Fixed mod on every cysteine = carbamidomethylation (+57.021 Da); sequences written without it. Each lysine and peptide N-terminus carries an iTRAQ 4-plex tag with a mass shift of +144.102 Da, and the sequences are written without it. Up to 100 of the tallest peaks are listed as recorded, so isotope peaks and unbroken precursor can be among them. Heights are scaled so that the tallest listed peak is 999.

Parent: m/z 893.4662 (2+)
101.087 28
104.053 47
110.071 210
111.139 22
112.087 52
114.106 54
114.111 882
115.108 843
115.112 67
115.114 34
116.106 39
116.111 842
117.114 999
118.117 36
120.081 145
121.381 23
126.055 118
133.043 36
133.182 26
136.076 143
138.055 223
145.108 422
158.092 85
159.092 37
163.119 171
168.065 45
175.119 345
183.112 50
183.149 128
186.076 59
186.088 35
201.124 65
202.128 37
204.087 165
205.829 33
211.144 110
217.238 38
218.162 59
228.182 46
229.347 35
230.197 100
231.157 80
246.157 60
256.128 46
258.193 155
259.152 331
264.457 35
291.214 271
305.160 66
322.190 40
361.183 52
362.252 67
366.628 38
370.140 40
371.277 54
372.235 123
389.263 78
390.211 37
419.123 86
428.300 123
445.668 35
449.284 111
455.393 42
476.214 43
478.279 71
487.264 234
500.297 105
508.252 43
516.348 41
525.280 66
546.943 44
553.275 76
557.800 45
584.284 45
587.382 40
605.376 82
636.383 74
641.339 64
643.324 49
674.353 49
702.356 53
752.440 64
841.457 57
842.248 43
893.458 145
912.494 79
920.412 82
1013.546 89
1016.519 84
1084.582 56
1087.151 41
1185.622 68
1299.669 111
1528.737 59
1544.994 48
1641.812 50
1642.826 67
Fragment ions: y1+ 175.119, y2+ 322.190, y4+ 478.279, y5+ 641.339, y7+ 841.457, y8+ 912.494, y9+ 1013.546, y10+ 1084.582, y11+ 1185.622, y12+ 1299.669, y14+ 1528.737, b1+ 258.193, b2+ 372.235, b3+ 487.264, b5+ 702.356, y1-NH3+ 158.092, y2-NH3+ 305.160, b4-NH3+ 584.284, a1+ 230.197, imm. R-NH3 112.087, imm. F 120.081, imm. Y 136.076, whole tag 145.108, tag reporter 114.106, tag reporter 114.111, tag reporter 115.108, tag reporter 115.112, tag reporter 115.114, tag reporter 116.106, tag reporter 116.111, tag reporter 117.114, tag reporter M+1 118.117
Assignment: INDNTATALSYGVFR [0.99]
Modified residues: only the fixed ones
Elemental formula: C76[13C]3H124N21[15N]O25
Calculated mass: 1784.9179 Da
Precursor error: -0.0 ppm
Explained intensity: 57%
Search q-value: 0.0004
Organism: Mus musculus
Observed mass: 1784.918 Da
Residues the ladder does not order: L9-S10, G12-V13

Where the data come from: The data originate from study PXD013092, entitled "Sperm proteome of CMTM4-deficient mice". The sample originates from Mus musculus. Sample conditions: material: sperm; itraq mix: Cmtm4 knockout and wild type. Peptides were produced with trypsin as the protease. What were the spectra measured on? Q Exactive.